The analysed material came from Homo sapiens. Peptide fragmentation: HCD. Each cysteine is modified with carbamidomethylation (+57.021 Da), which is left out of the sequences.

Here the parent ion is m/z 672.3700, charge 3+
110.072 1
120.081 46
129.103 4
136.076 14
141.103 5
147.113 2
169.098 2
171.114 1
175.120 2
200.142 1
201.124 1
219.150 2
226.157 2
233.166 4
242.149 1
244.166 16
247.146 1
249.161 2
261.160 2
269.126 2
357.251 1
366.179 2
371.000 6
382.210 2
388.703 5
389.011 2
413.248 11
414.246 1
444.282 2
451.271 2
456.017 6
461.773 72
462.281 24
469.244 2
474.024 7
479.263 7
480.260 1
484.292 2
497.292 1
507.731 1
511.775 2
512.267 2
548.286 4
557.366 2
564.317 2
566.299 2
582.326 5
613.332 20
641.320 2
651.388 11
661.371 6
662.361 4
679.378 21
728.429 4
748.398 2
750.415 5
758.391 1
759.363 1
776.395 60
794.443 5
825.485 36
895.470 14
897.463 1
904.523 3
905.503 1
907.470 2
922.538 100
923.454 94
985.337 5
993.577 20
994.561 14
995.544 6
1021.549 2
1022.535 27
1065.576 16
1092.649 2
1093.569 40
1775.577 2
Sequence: RVVEEYFVAPPGNISLPK (99%)
PTMs: none; Calculated mass: 2014.0888 Da; Precursor error: -0.3 ppm; Backbone bonds with an ion: 13 of 17; Protein match: Glutamyl-tRNA(Gln) amidotransferase subunit C, mitochondrial (GATC, O43716); Residues: 109-126; Organism: Homo sapiens; Precursor neutral mass: 2014.088 Da; Stretches of unproven order: R1-E4, G12-N13
Assigned peaks: 120.08 -> imm. F | 129.10 -> y1-H2O | 136.08 -> imm. Y | 141.10 -> int. AP-CO | 147.11 -> y1 | 169.10 -> int. AP | 171.11 -> int. VA | 201.12 -> int. IS | 219.15 -> int. FV-CO | 226.16 -> y2-H2O | 244.17 -> y2 | 247.15 -> int. FV | 269.13 -> int. PGN | 357.25 -> y3 | 366.18 -> int. PPGN | 382.21 -> int. PGNI | 388.70 -> b6++ | 413.25 -> y8++ | 444.28 -> y4 | 461.77 -> y9++ | 469.24 -> int. PGNIS | 479.26 -> int. PPGNI | 484.29 -> b4 | 497.29 -> y10++ | 511.78 -> b8++ | 557.37 -> y5 | 566.30 -> int. PPGNIS | 582.33 -> int. PGNISL | 613.33 -> b5 | 728.43 -> y7 | 748.40 -> a6 | 758.39 -> b6-H2O | 759.36 -> b6-NH3 | 776.40 -> b6 | 825.49 -> y8 | 904.52 -> y9-H2O | 905.50 -> y9-NH3 | 922.54 -> y9 | 993.58 -> y10 | 1022.54 -> b8 | 1065.58 -> a9 | 1092.65 -> y11 | 1093.57 -> b9